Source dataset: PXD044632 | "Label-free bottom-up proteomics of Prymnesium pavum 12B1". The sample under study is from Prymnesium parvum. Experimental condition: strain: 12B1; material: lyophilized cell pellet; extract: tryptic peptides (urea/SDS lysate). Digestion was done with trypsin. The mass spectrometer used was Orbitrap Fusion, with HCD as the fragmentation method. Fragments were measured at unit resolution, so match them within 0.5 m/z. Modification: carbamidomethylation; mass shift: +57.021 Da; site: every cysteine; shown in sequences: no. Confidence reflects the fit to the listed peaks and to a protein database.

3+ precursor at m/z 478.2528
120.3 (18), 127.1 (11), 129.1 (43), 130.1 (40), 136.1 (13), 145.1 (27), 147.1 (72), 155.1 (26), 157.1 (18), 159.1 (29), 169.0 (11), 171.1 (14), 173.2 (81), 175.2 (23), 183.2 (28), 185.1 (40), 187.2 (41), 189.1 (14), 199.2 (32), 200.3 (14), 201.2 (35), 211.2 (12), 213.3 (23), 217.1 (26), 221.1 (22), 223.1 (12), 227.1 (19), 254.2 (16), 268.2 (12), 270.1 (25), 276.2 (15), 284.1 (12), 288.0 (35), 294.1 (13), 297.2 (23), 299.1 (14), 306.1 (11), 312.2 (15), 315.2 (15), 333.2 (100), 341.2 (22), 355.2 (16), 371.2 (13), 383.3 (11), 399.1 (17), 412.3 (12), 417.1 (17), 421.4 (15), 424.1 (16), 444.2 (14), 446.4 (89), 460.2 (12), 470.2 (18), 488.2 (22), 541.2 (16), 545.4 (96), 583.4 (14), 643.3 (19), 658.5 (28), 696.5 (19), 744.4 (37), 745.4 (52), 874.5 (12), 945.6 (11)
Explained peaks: y1 +K = 147.1 | y2 +E = 276.2 | y3 +G = 333.2 | y4 +L = 446.4 | y5 +V = 545.4 | y6 +I = 658.5 | y7 +S = 745.4 | y8 +E = 874.5 | y9 +A = 945.6 | b2 +AT = 173.2 | b5 +VSE = 488.2 | y1-H2O = 129.1 | y3-H2O = 315.2 | b2-H2O = 155.1 | b3-H2O = 254.2 | a2 = 145.1
Ranking:
* ATVSEAESIVLGEK 99%
Modifications: none
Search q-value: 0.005
Protein match: ABC transporter domain-containing protein (AB1Y20_005507, A0AB34J6F6)
Species: Prymnesium parvum
Residues whose order the peaks leave open: A1-T2, V3-E5